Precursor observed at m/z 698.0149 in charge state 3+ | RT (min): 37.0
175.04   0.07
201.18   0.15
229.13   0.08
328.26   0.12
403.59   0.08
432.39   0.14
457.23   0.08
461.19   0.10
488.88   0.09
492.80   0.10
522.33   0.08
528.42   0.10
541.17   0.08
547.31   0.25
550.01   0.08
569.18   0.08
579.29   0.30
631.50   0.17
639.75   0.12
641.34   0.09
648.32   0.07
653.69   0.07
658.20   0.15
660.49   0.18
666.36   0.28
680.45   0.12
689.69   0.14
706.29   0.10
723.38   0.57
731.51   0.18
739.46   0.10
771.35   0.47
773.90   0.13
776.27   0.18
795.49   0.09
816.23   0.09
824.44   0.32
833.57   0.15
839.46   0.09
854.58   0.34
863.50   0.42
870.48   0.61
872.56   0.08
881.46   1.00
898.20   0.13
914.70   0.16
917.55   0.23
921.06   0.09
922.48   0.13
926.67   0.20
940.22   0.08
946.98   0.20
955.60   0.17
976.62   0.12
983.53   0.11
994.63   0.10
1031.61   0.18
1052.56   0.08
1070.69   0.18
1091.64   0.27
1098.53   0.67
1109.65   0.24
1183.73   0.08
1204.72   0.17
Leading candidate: MPVEAGDAVLDLGTGSGYALR
Reliability: 99%
Lower-ranked matches: -
Chemical formula: C90H146N24O31S; Calculated monoisotopic mass: 2091.0307 Da; Precursor error: -3.7 ppm; Intensity explained: 50%; Bonds covered: 14 of 20; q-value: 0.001; Neutral mass: 2091.023 Da; Residues whose order the peaks leave open: M1-P2, A5-A8, Y18-L20
Peak assignments: y1 = 175.04, y4 = 522.33, y5 = 579.29, y6 = 666.36, y7 = 723.38, y8 = 824.44, y9 = 881.46, y10 = 994.63, y11 = 1109.65, b2 = 229.13, b3 = 328.26, b4 = 457.23, b8 = 771.35, b9 = 870.48, b10 = 983.53, b11 = 1098.53, b11^2+ = 550.01, y6-H2O = 648.32, y9-H2O = 863.50, y10-H2O^2+ = 488.88, a2 = 201.18

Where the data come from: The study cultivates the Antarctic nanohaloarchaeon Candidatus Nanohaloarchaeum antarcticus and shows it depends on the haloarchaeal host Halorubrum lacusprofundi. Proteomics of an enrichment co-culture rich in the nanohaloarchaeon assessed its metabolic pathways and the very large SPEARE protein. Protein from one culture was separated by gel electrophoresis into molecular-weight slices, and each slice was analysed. Conditions of this sample: run type: fraction series; organism: Candidatus Nanohaloarchaeum antarcticus with Halorubrum lacusprofundi (enrichment co-culture); material: cells (whole cell protein extract); extract: SDS-PAGE gel slice, in-gel trypsin digest; fraction: gel slice below 52 kDa. Protease for the digest: trypsin. MS instrument: Orbitrap Fusion Lumos. MS2 resolution: low (0.5 m/z tolerance).